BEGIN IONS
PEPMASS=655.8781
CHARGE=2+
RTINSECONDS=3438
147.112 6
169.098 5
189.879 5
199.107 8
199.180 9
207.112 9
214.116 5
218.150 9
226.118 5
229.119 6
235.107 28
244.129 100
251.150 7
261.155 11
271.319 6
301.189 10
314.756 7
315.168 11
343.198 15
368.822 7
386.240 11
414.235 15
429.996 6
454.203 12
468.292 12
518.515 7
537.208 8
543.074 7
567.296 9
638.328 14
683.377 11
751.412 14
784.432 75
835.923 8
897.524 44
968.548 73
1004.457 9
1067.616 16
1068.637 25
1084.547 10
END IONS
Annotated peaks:
y1 +K	147.112
y2 +A	218.150
y4 +HI	468.292
y6 +TN	683.377
y7 +T	784.432
y8 +I	897.524
y9 +A	968.548
y10 +V	1067.616
b3 +SGV	244.129
b4 +V	343.198
b5 +A	414.235
b3-H2O	226.118
a5	386.240
internal HI	251.150
internal TTNH	454.203
Candidates:
1. SGVVAITTNHIAK (99%)
Precursor error: +4.8 ppm; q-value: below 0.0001; Observed mass: 1309.742 Da

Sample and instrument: Experimental condition: organism: Bdellovibrio bacteriovorus; material: cells; extract: whole cell extract; method: Q Exactive, HCD, 120 min gradient. Peptides were generated by digestion with trypsin. Acquired with HCD fragmentation.